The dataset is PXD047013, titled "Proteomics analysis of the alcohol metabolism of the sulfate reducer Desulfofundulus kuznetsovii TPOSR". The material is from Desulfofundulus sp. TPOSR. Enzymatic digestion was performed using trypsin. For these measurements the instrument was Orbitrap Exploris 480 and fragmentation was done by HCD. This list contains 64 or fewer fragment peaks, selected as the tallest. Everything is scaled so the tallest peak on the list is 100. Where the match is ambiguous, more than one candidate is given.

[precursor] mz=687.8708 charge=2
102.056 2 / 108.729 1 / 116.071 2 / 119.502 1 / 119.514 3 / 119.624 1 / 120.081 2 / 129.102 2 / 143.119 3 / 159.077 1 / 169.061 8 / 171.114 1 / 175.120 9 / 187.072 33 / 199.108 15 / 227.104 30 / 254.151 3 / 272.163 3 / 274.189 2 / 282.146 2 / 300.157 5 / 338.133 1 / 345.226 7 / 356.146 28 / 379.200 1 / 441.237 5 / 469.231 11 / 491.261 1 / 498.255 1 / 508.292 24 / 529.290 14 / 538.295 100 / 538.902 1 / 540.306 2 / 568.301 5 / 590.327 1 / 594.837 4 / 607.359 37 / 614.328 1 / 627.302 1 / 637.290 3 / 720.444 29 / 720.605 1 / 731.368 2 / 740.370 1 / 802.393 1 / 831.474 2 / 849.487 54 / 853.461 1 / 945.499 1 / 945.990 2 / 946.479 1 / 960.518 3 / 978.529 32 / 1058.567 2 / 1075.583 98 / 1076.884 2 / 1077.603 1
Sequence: EGLPEEIVYAVR
Confidence: 0.99
Formula: C62H99N15O20
Calculated mass: 1373.7191 Da
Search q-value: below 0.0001
Observed mass: 1373.727 Da
Order not fixed by the main ion series: E1-G2
Fragment ions: a1 at 102.056, int. GL-28 at 143.119, a2 at 159.077, b2-18 at 169.061, int. GL at 171.114, y1 at 175.120, b2 at 187.072, int. PE-28 at 199.108, int. PE at 227.104, a3 at 272.163, y2 at 274.189, b3-18 at 282.146, b3 at 300.157, int. PEE-18 at 338.133, y3 at 345.226, int. PEE at 356.146, b4-18 at 379.200, int. LPEE at 469.231, y4-17 at 491.261, y4 at 508.292, y9-18^2 at 529.290, y9^2 at 538.295, int. PEEIV at 568.301, y5-17 at 590.327, y10^2 at 594.837, y5 at 607.359, b6-18 at 637.290, y6 at 720.444, int. PEEIVY at 731.368, y7-18 at 831.474, y7 at 849.487, y8-18 at 960.518, y8 at 978.529, y9 at 1075.583